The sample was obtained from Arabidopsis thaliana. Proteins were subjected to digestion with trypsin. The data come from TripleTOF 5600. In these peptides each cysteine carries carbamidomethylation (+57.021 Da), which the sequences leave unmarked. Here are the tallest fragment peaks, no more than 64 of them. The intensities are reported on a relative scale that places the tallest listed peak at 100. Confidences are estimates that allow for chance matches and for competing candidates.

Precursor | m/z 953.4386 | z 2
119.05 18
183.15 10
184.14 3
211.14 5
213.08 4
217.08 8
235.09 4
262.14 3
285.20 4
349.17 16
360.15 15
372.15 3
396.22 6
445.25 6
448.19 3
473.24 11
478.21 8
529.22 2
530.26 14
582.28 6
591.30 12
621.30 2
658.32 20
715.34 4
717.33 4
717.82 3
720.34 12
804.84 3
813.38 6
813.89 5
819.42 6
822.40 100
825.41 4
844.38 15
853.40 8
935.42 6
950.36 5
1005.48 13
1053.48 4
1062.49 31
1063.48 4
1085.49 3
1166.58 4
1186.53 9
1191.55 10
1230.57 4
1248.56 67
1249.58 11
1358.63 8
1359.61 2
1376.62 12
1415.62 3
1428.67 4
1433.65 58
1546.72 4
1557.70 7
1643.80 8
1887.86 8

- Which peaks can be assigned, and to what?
    262.14 y2 +DK
  349.17 y3 +S
  478.21 y4 +E
  591.30 y5 +L
  720.34 y6 +E
  819.42 y7 +V
  1005.48 y9 +GE
  1062.49 y10 +G
  1191.55 y11 +E
  1248.56 y12 +G
  1376.62 y13 +Q
  1433.65 y14 +G
  717.33 y14++
  1546.72 y15 +I
  1643.80 y16 +P
  822.40 y16++
  360.15 b3 +FDP
  473.24 b4 +I
  530.26 b5 +G
  658.32 b6 +Q
  715.34 b7 +G
  844.38 b8 +E
  1186.53 b12
  1428.67 b14 +EL
  1557.70 b15 +E
  1230.57 y12-H2O
  1358.63 y13-H2O
  1359.61 y13-NH3
  1415.62 y14-H2O
  813.38 y16-H2O++
  813.89 y16-NH3++
  213.08 internal-DP
  217.08 internal-ES
  372.15 internal-GQGE
  396.22 internal-PIGQ
  582.28 internal-PIGQGE

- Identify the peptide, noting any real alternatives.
  FDPIGQGEGGEVELESDK
How sure: 0.99

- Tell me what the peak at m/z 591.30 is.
  m/z 591.30 is identified as y5, representing the last 5 residues (LESDK), charge 1+.